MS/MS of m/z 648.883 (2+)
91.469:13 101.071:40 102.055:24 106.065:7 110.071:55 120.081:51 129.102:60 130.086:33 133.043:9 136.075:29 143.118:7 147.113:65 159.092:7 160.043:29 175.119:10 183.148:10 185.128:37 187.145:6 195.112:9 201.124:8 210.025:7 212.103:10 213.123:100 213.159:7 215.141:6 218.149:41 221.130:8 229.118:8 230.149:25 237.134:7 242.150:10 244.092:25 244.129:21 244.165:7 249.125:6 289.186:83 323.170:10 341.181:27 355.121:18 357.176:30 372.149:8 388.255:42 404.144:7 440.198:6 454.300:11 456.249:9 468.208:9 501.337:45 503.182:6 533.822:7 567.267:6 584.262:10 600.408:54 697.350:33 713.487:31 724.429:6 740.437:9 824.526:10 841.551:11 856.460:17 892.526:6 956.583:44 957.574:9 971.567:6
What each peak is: 147.113 is y1 +K, 218.149 is y2 +A, 289.186 is y3 +A, 388.255 is y4 +V, 501.337 is y5 +L, 600.408 is y6 +V, 713.487 is y7 +L, 841.551 is y8 +Q, 956.583 is y9 +D, 213.123 is b2 +[Formyl]-AL, 341.181 is b3 +Q, 584.262 is b5 +DQ, 697.350 is b6 +L, 129.102 is y1-H2O, 130.086 is y1-NH3, 201.124 is y2-NH3, 824.526 is y8-NH3, 195.112 is b2-H2O, 323.170 is b3-H2O, 185.128 is a2, 213.159 is int. LV, 242.150 is int. LQ, 244.092 is int. QD, 357.176 is int. LQD, 372.149 is int. QDQ, 454.300 is int. QLVL, 101.071 is imm. Q
Likeliest peptide: [Formyl]-ALQDQLVLVAAK (confidence 80%)
Observed mass: 1295.751 Da

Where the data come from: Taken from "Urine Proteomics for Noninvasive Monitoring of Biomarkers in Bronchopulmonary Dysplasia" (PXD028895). Sample: Homo sapiens. Sample details: material: urine; time: within 72 hours of birth; extract: MStern Blotting tryptic digest. Protease used: trypsin. Fragmentation: HCD; instrument: Q Exactive.